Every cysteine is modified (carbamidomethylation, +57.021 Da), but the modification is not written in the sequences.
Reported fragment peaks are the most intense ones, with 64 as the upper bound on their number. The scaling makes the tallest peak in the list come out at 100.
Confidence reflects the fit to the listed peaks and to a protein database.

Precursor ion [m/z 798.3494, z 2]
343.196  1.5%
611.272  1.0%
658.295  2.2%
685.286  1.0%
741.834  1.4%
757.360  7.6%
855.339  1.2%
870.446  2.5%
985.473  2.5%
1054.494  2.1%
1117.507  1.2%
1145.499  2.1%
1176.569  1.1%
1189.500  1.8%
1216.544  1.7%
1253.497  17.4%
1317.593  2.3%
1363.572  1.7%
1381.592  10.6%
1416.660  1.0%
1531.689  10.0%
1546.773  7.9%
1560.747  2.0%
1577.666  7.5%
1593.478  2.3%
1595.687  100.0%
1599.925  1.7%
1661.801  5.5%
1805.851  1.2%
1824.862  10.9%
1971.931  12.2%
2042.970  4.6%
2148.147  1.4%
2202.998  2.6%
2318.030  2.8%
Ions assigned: 1595.687 [precursor] | 1253.497 [y10] | 1381.592 [y11] | 1317.593 [y11-CH4SO] | 1189.500 [y10-CH4SO] | 1363.572 [y11-H2O] | 343.196 [b3] | 855.339 [y7] | 611.272 [y5] | 1416.660 [y12-CH4SO]
Proposed peptides:
1. DVKPWDDETDM(+15.99)TK, more likely than not
Measured neutral mass: 1594.684 Da

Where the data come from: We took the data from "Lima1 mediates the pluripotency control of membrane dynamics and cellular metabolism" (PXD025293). Organism: Mus musculus. enzyme=trypsin. What were the spectra measured on? timsTOF Pro. Fragment m/z values are singly charged equivalents where a charge could be assigned, and as recorded otherwise.